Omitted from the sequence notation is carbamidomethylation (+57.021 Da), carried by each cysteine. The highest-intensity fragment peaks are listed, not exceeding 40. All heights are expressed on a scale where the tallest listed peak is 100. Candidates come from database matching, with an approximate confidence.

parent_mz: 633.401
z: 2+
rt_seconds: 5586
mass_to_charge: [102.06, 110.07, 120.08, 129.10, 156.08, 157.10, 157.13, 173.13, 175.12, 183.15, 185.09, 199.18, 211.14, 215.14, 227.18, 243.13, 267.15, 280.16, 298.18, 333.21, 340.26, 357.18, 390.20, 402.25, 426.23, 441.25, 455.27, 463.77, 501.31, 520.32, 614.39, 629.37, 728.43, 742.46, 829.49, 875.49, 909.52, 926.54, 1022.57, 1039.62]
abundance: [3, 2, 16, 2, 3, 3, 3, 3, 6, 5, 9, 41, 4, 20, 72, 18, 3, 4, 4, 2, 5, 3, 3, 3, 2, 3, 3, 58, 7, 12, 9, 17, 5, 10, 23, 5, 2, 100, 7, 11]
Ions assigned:
mz,ion
175.12,y1+
402.25,y3+
501.31,y4+
629.37,y5+
742.46,y6+
829.49,y7+
926.54,y8+
463.77,y8++
1039.62,y9+
520.32,y9++
227.18,b2+
340.26,b3+
909.52,y8-NH3+
199.18,a2+
157.10,internal-PS-CO
183.15,internal-LP-CO
185.09,internal-PS
211.14,internal-LP
280.16,internal-LPS-H2O
298.18,internal-LPS
426.23,internal-PSIQ
Rank 1: LLLPSIQVNIR
ID confidence: very strong, 99%
Other candidates: nothing close
Modified residues: none
Molecular formula: C58H104N16O15
Theoretical neutral mass: 1264.7867 Da
Bond coverage: 8 of 10
Precursor neutral mass: 1264.787 Da
Likely co-fragmented peptide: LEFFNPIASVK (2+, m/z 632.85): b2+ 243.13, y3+ 333.21, b3+ 390.20, y6+ 614.39, y7+ 728.43, y8+ 875.49, y9+ 1022.57

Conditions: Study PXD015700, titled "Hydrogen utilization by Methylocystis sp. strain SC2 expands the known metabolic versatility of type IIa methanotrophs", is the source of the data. Taxon: Methylocystis hydrogenophila. Digested with trypsin. Instrument of acquisition: Q Exactive.